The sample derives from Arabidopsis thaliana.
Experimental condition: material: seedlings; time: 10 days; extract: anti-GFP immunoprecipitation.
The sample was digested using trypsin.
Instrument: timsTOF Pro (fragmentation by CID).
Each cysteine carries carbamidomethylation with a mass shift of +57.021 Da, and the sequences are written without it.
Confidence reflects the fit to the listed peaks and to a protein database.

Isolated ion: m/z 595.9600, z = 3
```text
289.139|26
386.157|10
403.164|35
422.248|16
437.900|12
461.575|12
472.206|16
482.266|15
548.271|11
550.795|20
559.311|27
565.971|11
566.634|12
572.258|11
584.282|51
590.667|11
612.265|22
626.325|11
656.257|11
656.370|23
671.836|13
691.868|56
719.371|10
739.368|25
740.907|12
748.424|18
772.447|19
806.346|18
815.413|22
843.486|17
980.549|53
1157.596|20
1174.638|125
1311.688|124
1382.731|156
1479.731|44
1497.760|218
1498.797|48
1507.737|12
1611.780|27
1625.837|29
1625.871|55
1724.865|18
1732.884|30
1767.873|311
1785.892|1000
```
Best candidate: CKDAHGHHAQEALRR 99%
Modified residues: only the fixed ones | Monoisotopic mass: 1784.8601 Da | Bond coverage: 10 of 14 | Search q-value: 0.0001 | Observed mass: 1784.858 Da | Stretches of unproven order: Q10-R14
Peaks accounted for: 289.139: b2, 386.157: b3-H2O, 422.248: y7++, 472.206: b8++, 482.266: y8-NH3++, 550.795: y9-NH3++, 559.311: y9++, 612.265: b5, 691.868: y12++, 772.447: y6, 806.346: b7, 843.486: y7, 980.549: y8, 1157.596: y10-NH3, 1174.638: y10, 1311.688: y11, 1382.731: y12, 1479.731: y13-H2O, 1497.760: y13, 1611.780: b14, 1625.837: y14, 1785.892: parent